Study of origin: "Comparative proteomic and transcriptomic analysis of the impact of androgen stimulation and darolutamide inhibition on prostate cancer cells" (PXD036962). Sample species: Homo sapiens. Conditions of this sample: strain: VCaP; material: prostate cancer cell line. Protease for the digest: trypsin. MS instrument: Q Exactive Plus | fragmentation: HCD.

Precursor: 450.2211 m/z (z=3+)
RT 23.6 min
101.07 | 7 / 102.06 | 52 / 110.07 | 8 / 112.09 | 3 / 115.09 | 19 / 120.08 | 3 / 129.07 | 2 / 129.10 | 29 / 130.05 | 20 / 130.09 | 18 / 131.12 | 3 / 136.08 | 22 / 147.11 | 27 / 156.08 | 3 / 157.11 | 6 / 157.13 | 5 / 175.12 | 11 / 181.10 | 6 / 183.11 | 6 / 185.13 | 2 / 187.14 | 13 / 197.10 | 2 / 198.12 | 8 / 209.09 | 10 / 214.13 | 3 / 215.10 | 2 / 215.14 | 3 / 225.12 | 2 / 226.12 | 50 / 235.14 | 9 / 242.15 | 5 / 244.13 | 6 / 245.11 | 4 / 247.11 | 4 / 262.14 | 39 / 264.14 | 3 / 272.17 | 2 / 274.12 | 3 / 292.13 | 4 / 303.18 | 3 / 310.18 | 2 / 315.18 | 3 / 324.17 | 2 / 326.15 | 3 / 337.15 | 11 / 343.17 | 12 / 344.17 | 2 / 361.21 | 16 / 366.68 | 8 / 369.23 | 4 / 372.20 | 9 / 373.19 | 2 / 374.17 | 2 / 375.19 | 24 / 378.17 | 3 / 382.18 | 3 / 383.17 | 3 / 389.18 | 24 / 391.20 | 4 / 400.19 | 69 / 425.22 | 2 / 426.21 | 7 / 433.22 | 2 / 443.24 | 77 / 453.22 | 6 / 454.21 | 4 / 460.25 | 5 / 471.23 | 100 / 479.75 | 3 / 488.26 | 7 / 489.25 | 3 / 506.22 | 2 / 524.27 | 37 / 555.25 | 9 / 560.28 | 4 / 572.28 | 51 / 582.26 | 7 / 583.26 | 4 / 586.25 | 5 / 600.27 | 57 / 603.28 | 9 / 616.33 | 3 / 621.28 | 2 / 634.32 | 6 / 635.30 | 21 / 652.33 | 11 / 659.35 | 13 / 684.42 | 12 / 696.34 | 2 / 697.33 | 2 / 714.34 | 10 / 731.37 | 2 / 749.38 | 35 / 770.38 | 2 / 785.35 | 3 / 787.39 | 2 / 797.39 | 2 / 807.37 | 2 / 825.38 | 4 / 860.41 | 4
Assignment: RGEGAEPQYVDK
Certainty: almost certain, 99%
Could also be: none found
Modified residues: none
Theoretical neutral mass: 1347.6419 Da
Error: -0.3 ppm
Explained intensity: 77%
Cleavages seen: 10 of 11
Protein match: Fructosamine-3-kinase (FN3K, Q9H479)
Location: 131-142
Protein's organism: Homo sapiens
Assigned peaks: 471.23 is b5, 443.24 is a5, 400.19 is b4, 600.27 is b6, 102.06 is immonium E, 572.28 is a6, 226.12 is internal-PQ, 262.14 is y2, 524.27 is y4, 749.38 is y6, 129.10 is y1-H2O, 147.11 is y1, 375.19 is y6++, 389.18 is internal-PQY, 136.08 is immonium Y, 635.30 is y5-NH3, 130.09 is y1-NH3, 361.21 is y3, 343.17 is b3, 652.33 is y5, 603.28 is internal-PQYVD, 372.20 is a4, 198.12 is internal-PQ-CO, 366.68 is y6-NH3++, 101.07 is immonium Q, 582.26 is b6-H2O, 244.13 is y2-H2O, 453.22 is b5-H2O, 634.32 is y5-H2O, 292.13 is b6-NH3++, 391.20 is internal-QYV, 825.38 is b8, 454.21 is b5-NH3, 245.11 is y2-NH3, 860.41 is y7-H2O, 378.17 is internal-YVD, 315.18 is a3, 112.09 is immonium R-NH3, 383.17 is b4-NH3, 382.18 is b4-H2O, 326.15 is b3-NH3, 214.13 is b2, 697.33 is b7, 129.07 is internal-GA, 215.10 is internal-VD, 797.39 is a8, 197.10 is b2-NH3, 731.37 is y6-H2O, 807.37 is b8-H2O, 506.22 is internal-QYVD